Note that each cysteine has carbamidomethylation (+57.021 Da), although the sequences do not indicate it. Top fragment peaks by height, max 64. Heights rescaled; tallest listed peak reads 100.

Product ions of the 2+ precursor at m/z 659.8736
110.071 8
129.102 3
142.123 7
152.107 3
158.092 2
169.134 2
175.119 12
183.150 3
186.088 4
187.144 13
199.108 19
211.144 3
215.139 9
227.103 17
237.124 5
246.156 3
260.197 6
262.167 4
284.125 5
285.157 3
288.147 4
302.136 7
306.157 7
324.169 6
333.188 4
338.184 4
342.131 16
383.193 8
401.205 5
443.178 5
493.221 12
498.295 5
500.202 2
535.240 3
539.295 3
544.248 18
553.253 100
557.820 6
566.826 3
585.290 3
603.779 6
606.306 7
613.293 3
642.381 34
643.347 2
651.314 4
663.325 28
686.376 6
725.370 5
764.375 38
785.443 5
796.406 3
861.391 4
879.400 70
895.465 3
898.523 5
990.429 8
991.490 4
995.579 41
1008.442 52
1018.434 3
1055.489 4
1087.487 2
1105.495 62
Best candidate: VSHPIVFGHAVR
Estimated confidence: 90%
Lower-ranked matches: none found
Precursor mass error: +1.6 ppm | Explained intensity: 14% | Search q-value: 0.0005 | Protein match: Isocitrate dehydrogenase [NADP] 2 (icd-2, O53611) | Residues: 263-274 | Protein's organism: Mycobacterium tuberculosis | Precursor neutral mass: 1317.733 Da | Residues whose order the peaks leave open: V1-S2, G8-V11
Fragment assignments:
110.071 8 imm. H
129.102 3 unknown
142.123 7 unknown
152.107 3 unknown
158.092 2 y1-17
169.134 2 unknown
175.119 12 y1
183.150 3 unknown
186.088 4 unknown
187.144 13 unknown
199.108 19 unknown
211.144 3 unknown
215.139 9 unknown
227.103 17 unknown
237.124 5 unknown
246.156 3 unknown
260.197 6 unknown
262.167 4 unknown
284.125 5 unknown
285.157 3 unknown
288.147 4 unknown
302.136 7 unknown
306.157 7 b3-18
324.169 6 b3
333.188 4 unknown
338.184 4 unknown
342.131 16 unknown
383.193 8 unknown
401.205 5 unknown
443.178 5 unknown
493.221 12 unknown
498.295 5 y9^2+
500.202 2 unknown
535.240 3 unknown
539.295 3 y5
544.248 18 unknown
553.253 100 unknown
557.820 6 unknown
566.826 3 y10^2+
585.290 3 unknown
603.779 6 unknown
606.306 7 unknown
613.293 3 unknown
642.381 34 unknown
643.347 2 unknown
651.314 4 unknown
663.325 28 unknown
686.376 6 y6
725.370 5 unknown
764.375 38 unknown
785.443 5 y7
796.406 3 unknown
861.391 4 unknown
879.400 70 unknown
895.465 3 unknown
898.523 5 y8
990.429 8 unknown
991.490 4 unknown
995.579 41 y9
1008.442 52 unknown
1018.434 3 unknown
1055.489 4 unknown
1087.487 2 unknown
1105.495 62 unknown
Probably co-isolated: LTPEDTGLCSAR (2+), giving b2 215.14, y2 246.16, y3 333.19, y4 493.22, y5 606.31, y6 663.33, y7 764.38, y8 879.40, y9 1008.44, y10 1105.50

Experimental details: The sample material stems from Mycobacterium tuberculosis H37Rv. Cleaved with trypsin. Recorded on Orbitrap Eclipse.